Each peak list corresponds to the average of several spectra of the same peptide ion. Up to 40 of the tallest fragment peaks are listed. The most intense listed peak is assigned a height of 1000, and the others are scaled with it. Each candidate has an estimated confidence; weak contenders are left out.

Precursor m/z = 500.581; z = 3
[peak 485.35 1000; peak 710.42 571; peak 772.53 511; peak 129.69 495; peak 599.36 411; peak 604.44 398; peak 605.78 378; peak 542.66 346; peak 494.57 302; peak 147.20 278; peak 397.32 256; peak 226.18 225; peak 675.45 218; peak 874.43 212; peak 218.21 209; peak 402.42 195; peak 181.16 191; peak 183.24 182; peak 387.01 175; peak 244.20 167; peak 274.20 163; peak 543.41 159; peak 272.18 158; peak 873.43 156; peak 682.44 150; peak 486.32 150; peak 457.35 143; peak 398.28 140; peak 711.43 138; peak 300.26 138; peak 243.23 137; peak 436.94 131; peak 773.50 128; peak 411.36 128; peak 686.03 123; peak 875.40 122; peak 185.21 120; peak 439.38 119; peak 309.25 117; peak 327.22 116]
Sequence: EC[Carbamidomethyl]GRPQPASDALAK, probability 99%
Matched intensity: 52% | Bonds covered: 8 of 13 | Stretches of unproven order: G3-Q6, S9-D10, A11-L12
Labelled peaks: y1 147.20, y2 218.21, b2-H2O 272.18, y8²⁺ 387.01, y4 402.42, b4-H2O 485.35, b4-H2O M+1 486.32, p-H2O³⁺ 494.57, y6 604.44, y12²⁺ 605.78, y7 675.45, y13²⁺ 686.03, b6-H2O 710.42, b6-H2O M+1 711.43, y8 772.53, y8 M+1 773.50

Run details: Sample: Zea mays. Peptides were fragmented with HCD. The fragment scans are low resolution (about ±0.5 m/z).